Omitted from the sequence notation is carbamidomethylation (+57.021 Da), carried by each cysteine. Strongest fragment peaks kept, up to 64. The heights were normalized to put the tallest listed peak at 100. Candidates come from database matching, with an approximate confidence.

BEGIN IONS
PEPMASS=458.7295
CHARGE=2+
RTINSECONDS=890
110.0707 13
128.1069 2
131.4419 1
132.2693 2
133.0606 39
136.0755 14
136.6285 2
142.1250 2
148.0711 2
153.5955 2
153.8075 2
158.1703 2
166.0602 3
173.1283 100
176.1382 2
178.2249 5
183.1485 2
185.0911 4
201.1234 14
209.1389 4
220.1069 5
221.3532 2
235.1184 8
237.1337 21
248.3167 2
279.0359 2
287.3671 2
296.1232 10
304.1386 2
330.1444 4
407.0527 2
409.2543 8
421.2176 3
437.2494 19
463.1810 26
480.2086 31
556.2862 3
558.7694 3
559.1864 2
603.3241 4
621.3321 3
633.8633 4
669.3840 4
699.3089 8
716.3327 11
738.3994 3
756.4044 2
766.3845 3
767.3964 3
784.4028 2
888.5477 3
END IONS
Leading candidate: SIVHPSYN
ID confidence: 90%
Runners-up: none close
Calculated mass: 915.4450 Da
Error: -0.6 ppm
Bonds covered: 4 of 7
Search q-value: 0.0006
Protein: Serine protease 1 (PRSS1, P00760)
Location: 93-100
Taxon: Bos taurus
Observed mass: 915.444 Da
Specificity: one end was not made by the enzyme
Explained peaks: 110.0707 [immonium H]; 133.0606 [y(1)+]; 136.0755 [immonium Y]; 173.1283 [a(2)+]; 185.0911 [internal PS]; 201.1234 [b(2)+]; 209.1389 [internal VH-CO]; 235.1184 [internal HP]; 237.1337 [internal VH]; 296.1232 [y(2)+]; 409.2543 [a(4)+]; 421.2176 [internal VHPS]; 437.2494 [b(4)+]; 463.1810 [y(4)-NH3+]; 480.2086 [y(4)+]; 603.3241 [b(6)-H2O+]; 621.3321 [b(6)+]; 699.3089 [y(6)-NH3+]; 716.3327 [y(6)+]; 756.4044 [a(7)+]; 766.3845 [b(7)-H2O+]; 784.4028 [b(7)+]

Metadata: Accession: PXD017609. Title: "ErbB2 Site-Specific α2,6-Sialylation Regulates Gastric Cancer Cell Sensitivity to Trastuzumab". This one is from Homo sapiens. The sample: material: ErbB2 immunoprecipitate, gel band. Proteins were proteolysed with trypsin. The measurements used Orbitrap Fusion as the mass spectrometer and HCD for fragmentation.